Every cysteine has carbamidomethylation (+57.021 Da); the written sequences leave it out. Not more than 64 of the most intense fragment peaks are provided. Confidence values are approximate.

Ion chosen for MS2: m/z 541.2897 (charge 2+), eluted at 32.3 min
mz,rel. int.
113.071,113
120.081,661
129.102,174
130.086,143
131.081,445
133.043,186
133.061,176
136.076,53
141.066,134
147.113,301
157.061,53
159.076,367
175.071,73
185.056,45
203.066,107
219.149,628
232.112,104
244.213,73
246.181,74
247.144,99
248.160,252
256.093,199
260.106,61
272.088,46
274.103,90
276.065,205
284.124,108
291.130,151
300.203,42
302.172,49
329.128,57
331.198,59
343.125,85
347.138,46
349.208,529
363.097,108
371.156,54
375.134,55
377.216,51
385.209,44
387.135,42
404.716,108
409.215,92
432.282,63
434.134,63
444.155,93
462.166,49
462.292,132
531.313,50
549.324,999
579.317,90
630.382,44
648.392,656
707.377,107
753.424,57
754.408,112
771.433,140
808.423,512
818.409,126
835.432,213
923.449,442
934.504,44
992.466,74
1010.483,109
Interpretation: FVQQM[Oxidation]SVVK [99%]
Molecular formula: C48H80N12O14S | Bonds covered: 7 of 8 | Protein: Mucin-2, putative (EHI_173410, C4M6H8) | Order taken from the database: S6-V7
Peak identities: 147.113 = y1 | 246.181 = y2 | 432.282 = y4 | 579.317 = y5 | 707.377 = y6 | 835.432 = y7 | 934.504 = y8 | 247.144 = b2 | 129.102 = y1-H2O | 130.086 = y1-NH3 | 771.433 = y7-CH4SO | 818.409 = y7-NH3 | 409.215 = y7-H2O^2 | 219.149 = a2 | 120.081 = imm F
Probably co-isolated: ASDCVSITTK [z=2] - 159.076 = b2 | 248.160 = y2 | 274.103 = b3 | 349.208 = y3 | 434.134 = b4 | 462.292 = y4 | 549.324 = y5 | 648.392 = y6 | 808.423 = y7 | 923.449 = y8 | 1010.483 = y9

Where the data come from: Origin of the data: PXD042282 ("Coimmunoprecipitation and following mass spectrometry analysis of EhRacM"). The sample under study is from Entamoeba histolytica HM-1:IMSS. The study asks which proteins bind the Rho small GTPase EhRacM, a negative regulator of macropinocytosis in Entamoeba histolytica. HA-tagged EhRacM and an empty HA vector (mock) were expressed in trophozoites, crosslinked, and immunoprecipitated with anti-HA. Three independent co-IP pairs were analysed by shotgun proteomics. Conditions of this sample: strain: HM-1:IMSS; material: trophozoites; genotype: HA-EhRacM overexpression; treatment: DSP crosslinking; medium: BIS medium; extract: anti-HA co-immunoprecipitation eluate. Enzymatic digestion was performed using trypsin. Acquisition was done on Orbitrap Fusion Lumos.